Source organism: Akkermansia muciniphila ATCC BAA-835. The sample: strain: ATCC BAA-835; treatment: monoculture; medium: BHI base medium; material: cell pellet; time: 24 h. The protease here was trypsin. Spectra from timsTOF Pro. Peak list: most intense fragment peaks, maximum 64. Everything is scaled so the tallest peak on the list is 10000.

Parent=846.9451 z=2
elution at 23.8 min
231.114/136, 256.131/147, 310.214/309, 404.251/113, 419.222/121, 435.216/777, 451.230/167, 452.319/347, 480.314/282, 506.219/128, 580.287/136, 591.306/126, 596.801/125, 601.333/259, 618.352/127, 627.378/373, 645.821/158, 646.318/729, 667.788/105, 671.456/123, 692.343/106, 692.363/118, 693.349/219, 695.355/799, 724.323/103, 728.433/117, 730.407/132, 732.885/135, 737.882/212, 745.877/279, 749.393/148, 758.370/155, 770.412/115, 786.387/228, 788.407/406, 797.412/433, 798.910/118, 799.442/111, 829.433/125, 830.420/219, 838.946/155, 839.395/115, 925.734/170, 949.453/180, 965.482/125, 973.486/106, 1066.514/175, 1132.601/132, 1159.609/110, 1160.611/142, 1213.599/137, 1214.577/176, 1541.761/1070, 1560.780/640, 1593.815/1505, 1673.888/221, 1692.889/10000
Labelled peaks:
435.216: y5
591.306: y7
692.363: y8
965.482: y10
1066.514: y11
1213.599: y12
692.343: y14^2
1593.815: y16
797.412: y16^2
310.214: b3
480.314: b5
627.378: b6
728.433: b7
1159.609: b11
788.407: y9-NH3
452.319: a5
1692.889: parent
1160.611: b11 iso1
Best hit: VPLGLFTC(cam)LTGVSGSGK (90%)
Modifications: carbamidomethylation on C8; Monoisotopic mass: 1691.8916 Da; Share of listed intensity explained: 64%; Backbone bonds with an ion: 9 of 16; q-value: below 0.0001; Taxon: Akkermansia muciniphila; Measured neutral mass: 1691.876 Da; Order not shown by the fragments: P2-L3, G4-L5, C8-L9, S13-K17